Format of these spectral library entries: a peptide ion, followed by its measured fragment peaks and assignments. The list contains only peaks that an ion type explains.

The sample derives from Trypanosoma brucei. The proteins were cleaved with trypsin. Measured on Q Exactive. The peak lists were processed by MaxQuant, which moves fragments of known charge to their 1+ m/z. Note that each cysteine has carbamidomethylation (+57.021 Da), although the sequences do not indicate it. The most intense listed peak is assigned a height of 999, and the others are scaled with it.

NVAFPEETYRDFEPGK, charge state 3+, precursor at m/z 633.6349
- 102.056  86 immonium E
- 120.081  255 immonium F
- 127.087  91 int PG-CO
- 129.103  304 y1-H2O
- 130.087  132 y1-NH3
- 136.076  260 immonium Y
- 147.113  206 y1
- 155.082  33 int PG
- 186.124  712 a2
- 187.109  18 y2-NH3
- 191.118  98 int AF-CO
- 197.092  14 b2-NH3
- 199.108  36 int PE-CO
- 204.135  99 y2
- 214.119  282 b2
- 219.113  27 int AF
- 227.103  72 int PE
- 268.129  28 b3-NH3
- 283.178  16 y3-H2O
- 285.156  174 b3
- 301.188  612 y3
- 356.143  31 int PEE
- 412.220  30 y4-H2O
- 430.227  15 y4
- 577.294  19 y5
- 685.817  14 y11^2+
- 725.338  18 y12-H2O^2+
- 725.830  28 y12-NH3^2+
- 807.875  126 y13^2+
- 1112.533  26 y9
- 1241.585  24 y10
- 1467.675  999 y12
- 1685.781  226 y14
Confidence: near certain, 99%

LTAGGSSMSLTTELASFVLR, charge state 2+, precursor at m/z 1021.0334
- 104.053  15 immonium M
- 120.081  103 immonium F
- 129.066  14 int AG
- 158.093  21 y1-NH3
- 173.093  17 int TA
- 175.119  278 y1
- 186.088  20 int AGG
- 187.145  151 a2
- 197.129  242 b2-H2O
- 201.124  17 int SL
- 202.083  21 int GGS
- 213.161  15 int VL
- 215.140  193 b2
- 268.166  117 b3-H2O
- 271.177  42 y2-NH3
- 273.120  51 int AGGS
- 287.136  63 int TAGG
- 288.204  73 y2
- 343.198  30 b4
- 387.272  121 y3
- 469.236  75 b6-H2O
- 487.252  31 b6
- 534.341  94 y4
- 556.280  16 b7-H2O
- 621.376  274 y5
- 687.315  31 b8-H2O
- 692.412  367 y6
- 774.349  27 b9-H2O
- 805.497  320 y7
- 934.538  232 y8
- 1035.584  476 y9
- 1136.632  999 y10
- 1249.719  459 y11
- 1336.750  921 y12
- 1467.778  300 y13
- 1554.817  157 y14
- 1641.846  83 y15
Confidence: near certain, 99%